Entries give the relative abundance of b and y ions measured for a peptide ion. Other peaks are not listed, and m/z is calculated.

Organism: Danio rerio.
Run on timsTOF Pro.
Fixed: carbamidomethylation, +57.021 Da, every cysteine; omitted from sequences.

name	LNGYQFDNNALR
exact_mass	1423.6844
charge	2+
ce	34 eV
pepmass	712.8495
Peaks
1311.608   25.98 = y11
1197.565   15.26 = y10
1140.543   14.12 = y9
977.480   45.75 = y8
849.421   72.31 = y7
838.373   11.87 = b7
723.346   5.65 = b6
702.353   100.00 = y6
587.326   42.38 = y5
576.278   11.30 = b5
473.283   51.95 = y4
448.219   23.17 = b4
359.240   29.37 = y3
288.203   27.69 = y2
285.156   51.95 = b3
228.134   36.16 = b2
//

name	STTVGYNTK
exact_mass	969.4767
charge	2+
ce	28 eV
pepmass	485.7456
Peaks
782.404   28.98 = y7
681.357   63.38 = y6
582.288   100.00 = y5
525.267   10.19 = y4
446.225   8.28 = b5
362.203   26.44 = y3
248.160   10.83 = y2
//

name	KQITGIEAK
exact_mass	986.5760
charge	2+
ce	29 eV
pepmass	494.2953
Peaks
859.488   9.39 = y8
841.478   14.55 = b8
770.441   16.43 = b7
731.430   100.00 = y7
641.398   21.13 = b6
618.346   66.65 = y6
528.314   24.88 = b5
517.298   29.10 = y5
471.293   22.53 = b4
460.277   10.33 = y4
370.245   5.16 = b3
347.193   23.47 = y3
257.161   14.55 = b2
218.150   10.80 = y2
//